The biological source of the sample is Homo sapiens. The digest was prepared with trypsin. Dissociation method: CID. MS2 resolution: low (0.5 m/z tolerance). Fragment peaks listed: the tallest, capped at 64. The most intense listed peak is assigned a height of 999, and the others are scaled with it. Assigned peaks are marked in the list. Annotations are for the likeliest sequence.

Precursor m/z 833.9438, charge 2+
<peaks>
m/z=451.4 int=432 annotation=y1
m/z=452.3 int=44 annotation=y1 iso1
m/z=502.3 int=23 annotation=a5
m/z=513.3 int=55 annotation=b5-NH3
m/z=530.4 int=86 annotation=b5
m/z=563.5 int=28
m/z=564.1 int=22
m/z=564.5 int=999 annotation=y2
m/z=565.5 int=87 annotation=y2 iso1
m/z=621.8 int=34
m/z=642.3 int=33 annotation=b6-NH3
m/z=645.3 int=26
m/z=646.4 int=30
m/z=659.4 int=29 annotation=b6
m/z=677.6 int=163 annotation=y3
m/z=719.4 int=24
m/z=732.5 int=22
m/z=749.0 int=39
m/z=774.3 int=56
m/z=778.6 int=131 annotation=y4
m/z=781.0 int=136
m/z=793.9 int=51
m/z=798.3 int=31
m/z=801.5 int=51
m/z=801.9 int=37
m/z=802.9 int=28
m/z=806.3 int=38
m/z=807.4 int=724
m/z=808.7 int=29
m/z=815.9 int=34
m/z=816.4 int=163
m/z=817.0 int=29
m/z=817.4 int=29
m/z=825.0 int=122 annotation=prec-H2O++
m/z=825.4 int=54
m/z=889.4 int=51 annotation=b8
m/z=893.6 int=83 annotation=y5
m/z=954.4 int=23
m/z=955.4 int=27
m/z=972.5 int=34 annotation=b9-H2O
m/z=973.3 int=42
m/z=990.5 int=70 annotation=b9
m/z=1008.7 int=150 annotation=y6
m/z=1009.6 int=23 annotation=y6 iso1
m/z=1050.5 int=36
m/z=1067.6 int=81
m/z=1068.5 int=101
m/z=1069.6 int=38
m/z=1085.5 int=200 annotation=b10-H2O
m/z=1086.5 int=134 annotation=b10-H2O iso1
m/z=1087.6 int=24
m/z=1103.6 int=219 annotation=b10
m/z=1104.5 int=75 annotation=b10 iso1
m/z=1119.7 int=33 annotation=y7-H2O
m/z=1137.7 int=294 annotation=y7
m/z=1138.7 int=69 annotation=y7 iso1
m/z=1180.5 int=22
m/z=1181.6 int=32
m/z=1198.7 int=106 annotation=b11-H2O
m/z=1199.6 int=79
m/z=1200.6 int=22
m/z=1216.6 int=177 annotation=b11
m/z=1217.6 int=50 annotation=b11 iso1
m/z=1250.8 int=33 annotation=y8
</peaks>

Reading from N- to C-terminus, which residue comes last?
K = lysine.

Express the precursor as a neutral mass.
Neutral mass: 1665.873 Da; formula: (m/z − 1.00728) × 2.

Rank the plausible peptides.
TSNNIEDDTILK(+304.21) 99%

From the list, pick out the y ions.
y1, y2, y3, y4, y5, y6, y7 and y8.

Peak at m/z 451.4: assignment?
At m/z 451.4 the ion is y1, which denotes the last residue (K), charge 1+.

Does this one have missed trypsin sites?
The peptide contains none.